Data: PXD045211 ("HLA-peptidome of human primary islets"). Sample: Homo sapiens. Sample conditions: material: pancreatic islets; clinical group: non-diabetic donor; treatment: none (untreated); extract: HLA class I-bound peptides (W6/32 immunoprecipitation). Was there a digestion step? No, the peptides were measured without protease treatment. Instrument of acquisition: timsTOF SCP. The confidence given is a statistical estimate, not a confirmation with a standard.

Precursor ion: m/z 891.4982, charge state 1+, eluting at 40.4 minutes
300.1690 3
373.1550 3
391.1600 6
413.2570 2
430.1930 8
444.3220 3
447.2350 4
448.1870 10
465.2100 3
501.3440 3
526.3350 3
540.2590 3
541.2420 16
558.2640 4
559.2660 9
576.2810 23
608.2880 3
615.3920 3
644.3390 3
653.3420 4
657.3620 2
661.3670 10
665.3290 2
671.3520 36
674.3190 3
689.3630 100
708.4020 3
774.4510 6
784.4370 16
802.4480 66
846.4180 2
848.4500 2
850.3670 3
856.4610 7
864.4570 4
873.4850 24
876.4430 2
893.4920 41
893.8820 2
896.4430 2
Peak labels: 444.3220 y4; 501.3440 y5; 615.3920 y6; 391.1600 b3; 448.1870 b4; 576.2810 b5; 689.3630 b6; 802.4480 b7; 558.2640 b5-H2O; 559.2660 b5-NH3; 671.3520 b6-H2O; 784.4370 b7-H2O; 661.3670 a6; 774.4510 a7; 873.4850 parent-H2O; 300.1690 int(NGK); 413.2570 int(NGKL); 447.2350 int(FNGK)
Ranking:
  EFNGKLLA [0.99]
Elemental formula: C41H66N10O12
Theoretical neutral mass: 890.4862 Da
Mass error: +5.3 ppm
Intensity explained: 73%
Bond coverage: 6 of 7
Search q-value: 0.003
Taxon: Homo sapiens